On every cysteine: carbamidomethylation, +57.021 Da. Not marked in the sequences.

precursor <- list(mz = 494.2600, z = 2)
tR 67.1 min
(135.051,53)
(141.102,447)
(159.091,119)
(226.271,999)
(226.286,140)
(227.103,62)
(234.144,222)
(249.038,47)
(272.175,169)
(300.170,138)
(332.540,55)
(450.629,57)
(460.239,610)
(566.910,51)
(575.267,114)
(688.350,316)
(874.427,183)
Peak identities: {"159.091": "W immonium", "227.103": "int. PE", "234.144": "y2", "272.175": "a2", "300.170": "b2", "460.239": "y4", "575.267": "y5", "688.350": "y6", "874.427": "y7"}
Ranked matches:
1) IWLDPESK [0.99]
Modified residues: none; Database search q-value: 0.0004; Precursor neutral mass: 986.505 Da

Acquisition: The study's record names Synechocystis sp. PCC 6803 and Chlamydomonas reinhardtii. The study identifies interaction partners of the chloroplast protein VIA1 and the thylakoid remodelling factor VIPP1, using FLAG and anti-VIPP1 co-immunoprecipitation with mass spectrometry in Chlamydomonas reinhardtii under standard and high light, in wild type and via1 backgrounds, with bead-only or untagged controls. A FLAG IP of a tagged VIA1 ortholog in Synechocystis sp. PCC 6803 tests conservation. Experimental condition: extract: co-immunoprecipitation eluate, in-gel trypsin digest. Protein digestion was performed with trypsin. Dissociation method: HCD.